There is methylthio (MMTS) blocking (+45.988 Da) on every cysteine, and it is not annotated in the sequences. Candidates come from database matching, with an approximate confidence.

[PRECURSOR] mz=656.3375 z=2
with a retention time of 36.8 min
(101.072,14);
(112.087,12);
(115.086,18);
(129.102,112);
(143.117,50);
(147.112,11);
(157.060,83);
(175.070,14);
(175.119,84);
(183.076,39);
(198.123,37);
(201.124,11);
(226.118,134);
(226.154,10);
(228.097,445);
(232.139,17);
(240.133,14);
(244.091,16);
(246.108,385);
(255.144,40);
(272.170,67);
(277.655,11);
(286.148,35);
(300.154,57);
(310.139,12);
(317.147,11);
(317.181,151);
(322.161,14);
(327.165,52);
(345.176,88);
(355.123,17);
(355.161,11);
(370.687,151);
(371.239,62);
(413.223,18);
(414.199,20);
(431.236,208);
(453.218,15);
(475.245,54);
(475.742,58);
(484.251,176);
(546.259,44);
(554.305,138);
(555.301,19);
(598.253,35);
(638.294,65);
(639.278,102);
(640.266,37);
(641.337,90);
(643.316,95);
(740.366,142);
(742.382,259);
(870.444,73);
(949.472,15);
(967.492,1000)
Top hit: SSAVPQTSPGQPR (99%)
PTMs: none
Elemental formula: C54H90N18O20
Matched intensity: 70%
Source protein: Tyrosine-protein phosphatase CDC14 (CDC14, Q00684)
Position in protein: 422-434
Fragment annotation:
(101.072,14) <immonium Q>;
(112.087,12) <immonium R-NH3>;
(115.086,18) <?>;
(129.102,112) <?>;
(143.117,50) <?>;
(147.112,11) <?>;
(157.060,83) <b2-H2O>;
(175.070,14) <b2>;
(175.119,84) <y1>;
(183.076,39) <?>;
(198.123,37) <internal PQ-CO>;
(201.124,11) <?>;
(226.118,134) <internal PQ>;
(226.154,10) <?>;
(228.097,445) <b3-H2O>;
(232.139,17) <?>;
(240.133,14) <?>;
(244.091,16) <?>;
(246.108,385) <b3>;
(255.144,40) <y2-NH3>;
(272.170,67) <y2>;
(277.655,11) <?>;
(286.148,35) <?>;
(300.154,57) <?>;
(310.139,12) <?>;
(317.147,11) <internal QTS>;
(317.181,151) <a4>;
(322.161,14) <?>;
(327.165,52) <b4-H2O>;
(345.176,88) <b4>;
(355.123,17) <?>;
(355.161,11) <?>;
(370.687,151) <?>;
(371.239,62) <?>;
(413.223,18) <?>;
(414.199,20) <internal PQTS>;
(431.236,208) <?>;
(453.218,15) <?>;
(475.245,54) <y9-H2O++>;
(475.742,58) <y9-NH3++>;
(484.251,176) <y9++>;
(546.259,44) <?>;
(554.305,138) <y5>;
(555.301,19) <?>;
(598.253,35) <?>;
(638.294,65) <?>;
(639.278,102) <?>;
(640.266,37) <?>;
(641.337,90) <y6>;
(643.316,95) <?>;
(740.366,142) <?>;
(742.382,259) <y7>;
(870.444,73) <y8>;
(949.472,15) <?>;
(967.492,1000) <y9>

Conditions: Derived from Saccharomyces cerevisiae. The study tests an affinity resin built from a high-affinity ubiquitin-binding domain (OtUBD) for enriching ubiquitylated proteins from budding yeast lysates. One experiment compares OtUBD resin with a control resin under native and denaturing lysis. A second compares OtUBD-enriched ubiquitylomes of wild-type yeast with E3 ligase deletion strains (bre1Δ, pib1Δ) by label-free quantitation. Experimental condition: material: whole cell lysate, affinity pulldown eluate; medium: YPD; time: mid-exponential phase. The protease here was trypsin. The data come from Q Exactive.